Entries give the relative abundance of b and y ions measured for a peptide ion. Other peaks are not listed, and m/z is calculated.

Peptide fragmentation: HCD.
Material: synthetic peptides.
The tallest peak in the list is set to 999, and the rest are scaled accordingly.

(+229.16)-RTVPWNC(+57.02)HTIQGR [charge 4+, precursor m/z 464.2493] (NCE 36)
175.119 440 y(1)
193.639 100 b(1)(2+)
232.140 190 y(2)
244.163 100 b(2)(2+)
293.697 110 b(3)(2+)
342.224 150 b(4)(2+)
356.198 60 y(6)(2+)
360.199 659 y(3)
386.271 30 b(1)
427.556 60 b(8)(3+)
435.263 260 b(5)(2+)
461.238 120 b(9)(3+)
473.283 759 y(4)
492.285 879 b(6)(2+)
572.300 509 b(7)(2+)
574.331 999 y(5)
586.387 60 b(3)
634.801 50 y(10)(2+)
640.830 80 b(8)(2+)
711.390 160 y(6)
869.519 60 b(5)
871.420 50 y(7)
983.562 120 b(6)
985.463 60 y(8)
1143.593 30 b(7)

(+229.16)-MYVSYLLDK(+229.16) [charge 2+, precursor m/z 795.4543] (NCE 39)
361.211 490 b(1)
376.276 999 y(1)
491.303 210 y(2)
524.274 549 b(2)
604.387 280 y(3)
623.342 340 b(3)
710.374 290 b(4)
717.471 160 y(4)
873.438 230 b(5)
880.534 130 y(5)
967.566 240 y(6)
986.522 230 b(6)
1066.635 100 y(7)
1099.606 50 b(7)
1214.633 170 b(8)

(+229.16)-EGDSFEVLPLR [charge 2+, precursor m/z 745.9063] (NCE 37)
175.119 569 y(1)
288.203 20 y(2)
359.213 200 b(1)
385.256 290 y(3)
416.234 50 b(2)
498.340 120 y(4)
531.261 569 b(3)
597.408 290 y(5)
618.293 190 b(4)
726.451 60 y(6)
765.362 250 b(5)
873.519 70 y(7)
894.404 999 b(6)
960.551 629 y(8)
993.473 619 b(7)
1075.578 50 y(9)
1106.557 330 b(8)
1132.600 280 y(10)
1203.609 20 b(9)

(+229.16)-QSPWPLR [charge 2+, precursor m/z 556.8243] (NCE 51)
175.119 849 y(1)
288.203 30 y(2)
358.229 699 b(1)
385.256 200 y(3)
445.261 999 b(2)
542.314 60 b(3)
571.335 40 y(4)
668.388 70 y(5)
728.393 70 b(4)
755.420 30 y(6)

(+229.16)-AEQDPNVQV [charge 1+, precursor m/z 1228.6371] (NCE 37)
301.207 190 b(1)
430.250 300 b(2)
556.309 30 y(5)
558.308 220 b(3)
673.335 999 b(4)
770.388 30 b(5)
884.431 200 b(6)
983.500 40 b(7)
1111.558 30 b(8)

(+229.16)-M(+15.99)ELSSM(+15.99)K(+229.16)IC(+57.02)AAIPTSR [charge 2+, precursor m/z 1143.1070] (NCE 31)
175.119 180 y(1)
262.151 40 y(2)
377.206 80 b(1)
460.251 999 y(4)
506.248 100 b(2)
573.336 100 y(5)
619.332 120 b(3)
644.373 110 y(6)
673.395 80 y(10)(2+)
706.364 40 b(4)
715.410 120 y(7)
790.429 40 y(12)(2+)
875.440 210 y(8)
890.487 80 y(14)(2+)
913.485 70 b(12)(2+)
955.008 70 y(15)(2+)
1345.782 50 y(10)
1666.882 70 y(13)
1825.963 70 b(12)

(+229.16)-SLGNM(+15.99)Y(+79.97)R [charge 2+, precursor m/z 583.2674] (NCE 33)
175.119 999 y(1)
317.202 869 b(1)
418.149 270 y(2)
430.286 639 b(2)
487.308 320 b(3)
601.351 699 b(4)
679.227 60 y(4)
736.248 280 y(5)
748.386 280 b(5)
849.332 190 y(6)
991.416 190 b(6)

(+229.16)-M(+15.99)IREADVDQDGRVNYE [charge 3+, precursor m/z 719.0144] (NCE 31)
481.252 999 b(6)(2+)
588.300 999 b(8)(2+)
709.843 666 b(10)(2+)
737.358 666 y(6)
738.354 166 b(11)(2+)
980.443 333 y(8)
1194.539 166 y(10)

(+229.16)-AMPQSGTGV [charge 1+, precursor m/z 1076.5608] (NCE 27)
301.207 200 b(1)
420.209 40 y(5)
432.248 999 b(2)
529.301 40 b(3)
548.267 10 y(6)
645.320 789 y(7)
657.359 260 b(4)
744.391 210 b(5)
776.361 220 y(8)
801.413 130 b(6)
902.460 230 b(7)
959.482 100 b(8)

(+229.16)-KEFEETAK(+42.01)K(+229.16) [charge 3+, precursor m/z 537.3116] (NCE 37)
273.694 140 y(2)(2+)
309.213 40 y(3)(2+)
359.737 10 y(4)(2+)
376.276 999 y(1)
382.213 10 b(4)(2+)
487.308 380 b(2)
546.381 480 y(2)
617.418 160 y(3)
634.376 140 b(3)
718.466 70 y(4)
763.419 110 b(4)
847.509 20 y(5)
892.461 40 b(5)

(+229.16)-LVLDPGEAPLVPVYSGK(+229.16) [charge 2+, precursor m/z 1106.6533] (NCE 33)
343.254 270 b(1)
376.276 60 y(1)
433.297 90 y(2)
442.323 300 b(2)
520.329 120 y(3)
555.407 150 b(3)
670.434 999 b(4)
683.393 120 y(4)
824.508 20 b(6)
879.514 689 y(6)
953.551 130 b(7)
978.582 70 y(7)
1024.588 130 b(8)
1121.640 10 b(9)
1188.719 160 y(9)
1234.724 50 b(10)
1259.756 60 y(10)
1333.793 60 b(11)
1542.873 130 y(13)